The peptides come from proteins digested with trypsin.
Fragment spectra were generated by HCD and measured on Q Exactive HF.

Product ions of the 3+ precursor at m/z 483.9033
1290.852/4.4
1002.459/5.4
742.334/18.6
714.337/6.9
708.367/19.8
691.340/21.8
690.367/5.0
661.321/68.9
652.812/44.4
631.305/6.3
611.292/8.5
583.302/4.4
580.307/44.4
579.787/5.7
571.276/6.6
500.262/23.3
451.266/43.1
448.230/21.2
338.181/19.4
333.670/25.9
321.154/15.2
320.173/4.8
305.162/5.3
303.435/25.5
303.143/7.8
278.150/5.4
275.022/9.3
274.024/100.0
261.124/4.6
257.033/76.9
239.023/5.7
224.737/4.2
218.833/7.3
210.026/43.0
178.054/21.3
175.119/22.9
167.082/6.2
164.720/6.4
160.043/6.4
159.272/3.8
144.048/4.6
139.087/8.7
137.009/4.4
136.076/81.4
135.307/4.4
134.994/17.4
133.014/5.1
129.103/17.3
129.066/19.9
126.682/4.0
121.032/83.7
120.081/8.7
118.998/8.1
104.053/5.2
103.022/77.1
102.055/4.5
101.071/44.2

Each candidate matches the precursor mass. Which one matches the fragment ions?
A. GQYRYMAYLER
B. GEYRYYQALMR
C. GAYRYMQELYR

C.

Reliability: firm
Peak identities: 136.076 imm(Y), 661.321 y9^2, 580.307 y4, 652.812 y9-NH3^2, 101.071 a2, 451.266 y3, 175.119 y1, 691.340 y5-NH3, 448.230 b4, 129.066 b2, 708.367 y5, 338.181 y2, 742.334 b6, 321.154 y2-NH3, 611.292 b5, 714.337 a6, 571.276 y8-NH3^2, 579.787 y8^2, 104.053 imm(M), 320.173 y2-H2O, 102.055 imm(E), 583.302 a5